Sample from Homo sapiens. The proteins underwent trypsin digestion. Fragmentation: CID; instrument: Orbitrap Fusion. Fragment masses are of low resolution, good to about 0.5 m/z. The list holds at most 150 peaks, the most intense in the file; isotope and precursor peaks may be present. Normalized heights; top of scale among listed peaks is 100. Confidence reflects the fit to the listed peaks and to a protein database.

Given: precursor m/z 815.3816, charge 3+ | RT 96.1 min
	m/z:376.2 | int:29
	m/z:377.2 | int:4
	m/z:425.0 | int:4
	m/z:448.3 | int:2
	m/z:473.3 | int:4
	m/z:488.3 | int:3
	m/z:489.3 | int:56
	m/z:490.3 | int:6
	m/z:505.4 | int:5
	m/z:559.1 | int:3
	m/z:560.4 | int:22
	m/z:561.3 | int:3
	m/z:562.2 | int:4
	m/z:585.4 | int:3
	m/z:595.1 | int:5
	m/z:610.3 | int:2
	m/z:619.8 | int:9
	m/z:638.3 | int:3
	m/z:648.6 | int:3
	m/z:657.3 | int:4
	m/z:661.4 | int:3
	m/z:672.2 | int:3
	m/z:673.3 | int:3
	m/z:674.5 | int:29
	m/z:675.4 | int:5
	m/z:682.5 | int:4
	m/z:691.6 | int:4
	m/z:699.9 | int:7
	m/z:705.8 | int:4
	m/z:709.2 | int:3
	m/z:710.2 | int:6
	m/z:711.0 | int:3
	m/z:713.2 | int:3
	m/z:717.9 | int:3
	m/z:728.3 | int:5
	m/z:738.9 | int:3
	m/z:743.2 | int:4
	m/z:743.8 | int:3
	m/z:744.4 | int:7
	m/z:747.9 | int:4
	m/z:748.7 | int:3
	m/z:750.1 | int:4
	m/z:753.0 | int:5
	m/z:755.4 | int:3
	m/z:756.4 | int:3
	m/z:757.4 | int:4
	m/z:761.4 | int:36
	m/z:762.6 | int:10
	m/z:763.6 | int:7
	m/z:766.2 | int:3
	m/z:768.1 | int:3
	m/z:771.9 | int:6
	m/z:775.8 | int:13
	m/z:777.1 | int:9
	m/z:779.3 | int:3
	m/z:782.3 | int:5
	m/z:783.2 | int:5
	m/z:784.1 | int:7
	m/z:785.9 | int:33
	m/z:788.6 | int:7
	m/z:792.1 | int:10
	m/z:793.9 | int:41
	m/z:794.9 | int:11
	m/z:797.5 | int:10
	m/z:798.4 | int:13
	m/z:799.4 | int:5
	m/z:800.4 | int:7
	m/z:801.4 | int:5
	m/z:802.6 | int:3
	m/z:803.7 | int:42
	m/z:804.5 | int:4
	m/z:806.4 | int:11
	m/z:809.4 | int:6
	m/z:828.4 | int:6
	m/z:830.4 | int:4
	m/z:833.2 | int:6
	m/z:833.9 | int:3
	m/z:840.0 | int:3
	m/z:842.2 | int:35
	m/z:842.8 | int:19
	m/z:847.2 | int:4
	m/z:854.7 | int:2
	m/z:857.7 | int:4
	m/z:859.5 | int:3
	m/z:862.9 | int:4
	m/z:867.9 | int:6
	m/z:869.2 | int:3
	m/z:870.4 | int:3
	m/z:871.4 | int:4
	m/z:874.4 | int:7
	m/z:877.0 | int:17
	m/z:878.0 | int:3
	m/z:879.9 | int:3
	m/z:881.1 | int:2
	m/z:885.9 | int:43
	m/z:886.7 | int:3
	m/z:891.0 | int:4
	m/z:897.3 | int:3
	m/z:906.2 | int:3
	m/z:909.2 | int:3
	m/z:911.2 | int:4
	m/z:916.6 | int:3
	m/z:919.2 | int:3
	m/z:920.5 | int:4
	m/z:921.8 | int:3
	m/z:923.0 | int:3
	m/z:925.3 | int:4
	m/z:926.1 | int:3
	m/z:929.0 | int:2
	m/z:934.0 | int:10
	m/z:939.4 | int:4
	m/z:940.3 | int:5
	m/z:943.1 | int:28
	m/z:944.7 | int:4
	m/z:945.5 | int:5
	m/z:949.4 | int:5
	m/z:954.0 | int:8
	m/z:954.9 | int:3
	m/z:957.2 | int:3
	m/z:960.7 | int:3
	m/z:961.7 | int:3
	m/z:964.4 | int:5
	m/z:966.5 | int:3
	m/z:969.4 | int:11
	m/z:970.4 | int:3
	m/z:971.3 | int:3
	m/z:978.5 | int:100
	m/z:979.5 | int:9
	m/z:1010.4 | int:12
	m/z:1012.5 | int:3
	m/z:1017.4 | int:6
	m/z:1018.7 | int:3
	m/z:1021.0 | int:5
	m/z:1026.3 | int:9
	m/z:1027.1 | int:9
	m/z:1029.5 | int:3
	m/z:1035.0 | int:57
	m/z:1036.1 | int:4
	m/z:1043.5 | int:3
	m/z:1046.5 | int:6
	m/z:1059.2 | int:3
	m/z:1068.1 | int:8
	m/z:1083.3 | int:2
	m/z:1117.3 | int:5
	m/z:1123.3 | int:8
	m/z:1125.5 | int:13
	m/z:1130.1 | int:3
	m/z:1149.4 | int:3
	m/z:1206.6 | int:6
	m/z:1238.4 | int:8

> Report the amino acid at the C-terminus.
The residue is lysine (K).

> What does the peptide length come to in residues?
Its length is 20 residues.

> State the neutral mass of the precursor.
2443.123 Da. Working: subtract the proton mass 1.00728 from the m/z, then multiply by 3.

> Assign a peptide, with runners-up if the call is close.
1. GHDDLGDHYLDC(+57.02)GDLSNALK(+229.16) - 99%

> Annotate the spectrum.
376.2 y1 | 377.2 y1 isotope | 489.3 y2 | 490.3 y2 isotope | 560.4 y3 | 561.3 y3 isotope | 619.8 b11++ | 674.5 y4 | 675.4 y4 isotope | 761.4 y5 | 762.6 y5 isotope | 785.9 b14++ | 842.2 b15++ | 877.0 b16-H2O++ | 885.9 b16++ | 934.0 b17-H2O++ | 943.1 b17++ | 954.0 y15++ | 969.4 b18-H2O++ | 978.5 b18++ | 1010.4 b9 | 1035.0 b19++ | 1125.5 y18++ | 1206.6 y9 | 1238.4 b11